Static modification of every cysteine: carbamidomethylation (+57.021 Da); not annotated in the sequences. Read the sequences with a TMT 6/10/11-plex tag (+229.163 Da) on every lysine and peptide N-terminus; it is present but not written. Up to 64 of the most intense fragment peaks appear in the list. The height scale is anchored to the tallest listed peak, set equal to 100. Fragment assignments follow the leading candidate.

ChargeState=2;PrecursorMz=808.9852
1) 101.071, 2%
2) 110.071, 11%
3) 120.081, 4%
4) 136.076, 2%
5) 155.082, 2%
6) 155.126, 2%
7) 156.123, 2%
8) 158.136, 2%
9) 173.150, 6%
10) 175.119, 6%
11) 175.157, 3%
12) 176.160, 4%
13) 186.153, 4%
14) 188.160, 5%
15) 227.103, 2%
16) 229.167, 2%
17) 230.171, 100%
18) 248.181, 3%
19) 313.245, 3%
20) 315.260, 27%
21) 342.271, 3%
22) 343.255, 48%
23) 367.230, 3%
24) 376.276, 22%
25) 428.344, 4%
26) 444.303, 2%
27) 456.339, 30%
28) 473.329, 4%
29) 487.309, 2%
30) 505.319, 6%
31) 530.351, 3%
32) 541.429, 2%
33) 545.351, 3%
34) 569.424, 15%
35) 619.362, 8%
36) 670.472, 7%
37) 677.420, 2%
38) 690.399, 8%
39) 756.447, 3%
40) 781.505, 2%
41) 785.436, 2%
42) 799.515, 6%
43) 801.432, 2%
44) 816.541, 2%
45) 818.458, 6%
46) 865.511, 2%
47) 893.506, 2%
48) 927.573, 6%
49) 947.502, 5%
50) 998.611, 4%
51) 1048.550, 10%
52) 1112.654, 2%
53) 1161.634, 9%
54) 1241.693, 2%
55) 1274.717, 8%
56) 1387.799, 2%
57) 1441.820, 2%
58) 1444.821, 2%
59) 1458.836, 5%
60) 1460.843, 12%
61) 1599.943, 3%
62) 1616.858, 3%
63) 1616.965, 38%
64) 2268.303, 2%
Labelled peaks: 376.276 y1 | 505.319 y2 | 619.362 y3 | 690.399 y4 | 818.458 y5 | 947.502 y6 | 1048.550 y7 | 1161.634 y8 | 1274.717 y9 | 343.255 b1 | 456.339 b2 | 569.424 b3 | 670.472 b4 | 799.515 b5 | 927.573 b6 | 998.611 b7 | 1112.654 b8 | 1241.693 b9 | 487.309 y2-H2O | 801.432 y5-NH3 | 781.505 b5-H2O | 315.260 a1 | 428.344 a2 | 541.429 a3 | 1616.965 parent | 101.071 imm. Q | 230.171 cleaved tag
Match: IILTEQANEK
ID confidence: 0.99
Alternative assignments: none in contention
Precursor mass error: +0.5 ppm
Share of listed intensity explained: 76%
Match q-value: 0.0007
Order not fixed by the main ion series: none

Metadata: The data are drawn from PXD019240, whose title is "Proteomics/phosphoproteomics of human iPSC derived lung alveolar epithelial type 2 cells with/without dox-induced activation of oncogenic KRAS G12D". Organism(s): Homo sapiens. Tryptic digestion, TMT 10-plex labelling of eight samples, pooling, basic reversed-phase HPLC into 12 fractions; each fraction analysed directly for proteome and after phosphopeptide enrichment; HCD on Q Exactive HF-X; MaxQuant/Andromeda peak lists. Conditions of this sample: strain: iPSC line with NKX2-1 GFP and SFTPC tdTomato reporters; material: iPSC-derived alveolar epithelial type 2 cells; genotype: doxycycline-inducible KRAS G12D in AAVS1; extract: whole proteome; tmt mix: doxycycline vs vehicle. The enzyme used for digestion was trypsin. Spectra from Q Exactive HF-X. Processing: isotope clusters collapsed and converted to charge 1; other peaks left as measured.